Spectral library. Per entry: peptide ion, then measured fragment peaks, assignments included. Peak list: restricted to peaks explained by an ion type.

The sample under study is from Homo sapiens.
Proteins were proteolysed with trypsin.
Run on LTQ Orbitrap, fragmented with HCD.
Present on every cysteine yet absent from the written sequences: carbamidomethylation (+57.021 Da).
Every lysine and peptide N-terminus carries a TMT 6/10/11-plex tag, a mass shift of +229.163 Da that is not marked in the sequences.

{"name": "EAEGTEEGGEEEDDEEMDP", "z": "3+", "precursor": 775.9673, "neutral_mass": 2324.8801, "mz": [116.070, 846.402, 975.443, 230.170, 231.097, 717.358, 559.293, 259.092, 102.055, 241.082, 699.349, 616.314, 818.409, 187.071, 245.076, 359.212, 1032.464, 1089.487, 1218.527, 244.092, 689.365, 213.086, 430.249, 489.145, 1200.524], "rel_int": [100, 67, 49, 43, 43, 38, 36, 35, 31, 31, 27, 27, 24, 21, 21, 19, 19, 18, 17, 17, 17, 17, 16, 13, 12], "annotation": ["y1", "b6", "b7", "whole tag", "y2", "b5", "b3", "int. EE", "immonium E", "int. EE-H2O", "b5-H2O", "b4", "a6", "int. EG", "int. ED", "b1", "b8", "b9", "b10", "int. EGG", "a5", "y2-H2O", "b2", "int. EEDD", "b10-H2O"]}
Assignment confidence: almost certain